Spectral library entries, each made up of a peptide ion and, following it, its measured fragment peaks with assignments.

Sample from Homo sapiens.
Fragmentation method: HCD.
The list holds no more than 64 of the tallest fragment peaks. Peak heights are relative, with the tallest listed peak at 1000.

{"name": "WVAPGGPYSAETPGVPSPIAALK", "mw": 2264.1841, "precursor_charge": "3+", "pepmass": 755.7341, "data": {"120.081": 24, "136.075": [33, "immonium Y"], "155.081": [217, "int. PG"], "157.096": [24, "int. GV"], "159.091": [28, "immonium W"], "185.092": [57, "int. PS"], "226.154": 106, "241.133": 58, "254.149": [171, "int. PGV"], "256.128": [30, "int. TPG"], "258.159": [207, "a2"], "260.195": [22, "y2"], "282.179": [25, "int. PIA"], "286.154": [191, "b2"], "327.202": 31, "340.166": 28, "353.218": [35, "int. PIAA"], "355.196": [24, "int. TPGV"], "357.191": [134, "b3"], "395.229": [32, "int. PSPI"], "398.749": [116, "y8++"], "402.268": [46, "y4"], "444.225": 44, "449.214": 45, "466.265": [29, "int. PSPIA"], "472.217": [77, "int. PGGPY"], "484.732": 30, "525.320": [135, "y11++"], "537.302": [69, "int. PSPIAA"], "541.231": 22, "559.250": [40, "int. PGGPYS"], "568.286": [41, "b6"], "612.277": 42, "612.405": [177, "y6"], "630.288": 36, "650.386": 66, "699.439": [57, "y7"], "759.327": 88, "778.478": [32, "y8-H2O"], "796.489": [1000, "y8"], "828.397": [44, "b8"], "830.365": 33, "842.365": 56, "860.375": 80, "895.559": [27, "y9"], "897.425": [34, "b9-H2O"], "913.404": 32, "915.429": [36, "b9"], "931.413": 38, "945.998": [28, "y20-H2O++"], "946.499": [48, "y20-NH3++"], "952.582": [87, "y10"], "955.003": [23, "y20++"], "981.520": [23, "y21-H2O++"], "986.461": [51, "b10"], "1014.464": 23, "1049.631": [375, "y11"], "1085.509": 22, "1113.520": 24, "1115.512": [82, "b11"], "1150.686": [44, "y12"], "1198.552": [42, "b12-H2O"], "1216.563": [73, "b12"], "1370.644": [27, "b14"]}}
Probability: 99%